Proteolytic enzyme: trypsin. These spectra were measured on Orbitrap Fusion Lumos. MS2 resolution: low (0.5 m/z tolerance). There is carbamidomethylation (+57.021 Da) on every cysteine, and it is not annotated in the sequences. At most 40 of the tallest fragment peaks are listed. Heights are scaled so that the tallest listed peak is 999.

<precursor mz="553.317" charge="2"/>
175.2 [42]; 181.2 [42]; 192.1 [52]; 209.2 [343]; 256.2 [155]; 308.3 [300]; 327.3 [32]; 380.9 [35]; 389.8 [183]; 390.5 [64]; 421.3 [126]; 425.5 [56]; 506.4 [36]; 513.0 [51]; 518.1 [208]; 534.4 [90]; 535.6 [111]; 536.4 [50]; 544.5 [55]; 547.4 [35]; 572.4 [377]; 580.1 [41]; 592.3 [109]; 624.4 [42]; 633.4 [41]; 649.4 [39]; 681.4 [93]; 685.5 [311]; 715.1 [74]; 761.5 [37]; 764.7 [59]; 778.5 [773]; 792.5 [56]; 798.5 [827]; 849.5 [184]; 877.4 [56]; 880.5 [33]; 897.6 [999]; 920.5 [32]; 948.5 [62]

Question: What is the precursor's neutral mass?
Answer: The m/z less the proton mass (1.00728), all multiplied by 2, is 1104.619 Da.

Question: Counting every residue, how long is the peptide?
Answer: Residue count: 9.

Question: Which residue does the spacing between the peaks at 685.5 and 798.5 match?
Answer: The step is 113.0; leucine or isoleucine (L/I) has residue mass 113.1 and matches it.

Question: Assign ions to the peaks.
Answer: 175.2 (y1 +R), 572.4 (y4 +PYH), 685.5 (y5 +L), 798.5 (y6 +I), 897.6 (y7 +V), 518.1 (y8^2+ +H), 209.2 (b2 +AH), 308.3 (b3 +V), 421.3 (b4 +I), 534.4 (b5 +L), 880.5 (y7-NH3), 192.1 (b2-NH3), 181.2 (a2), 506.4 (a5), 544.5 (precursor-H2O^2+)

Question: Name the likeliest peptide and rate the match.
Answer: AHVILPYHR, 99%

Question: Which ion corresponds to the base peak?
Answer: Peak m/z 897.6 -> y7: the last 7 residues (VILPYHR), charge 1+.

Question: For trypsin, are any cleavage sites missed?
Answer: Zero.

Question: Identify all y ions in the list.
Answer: y1, y4, y5, y6, y7 and y8.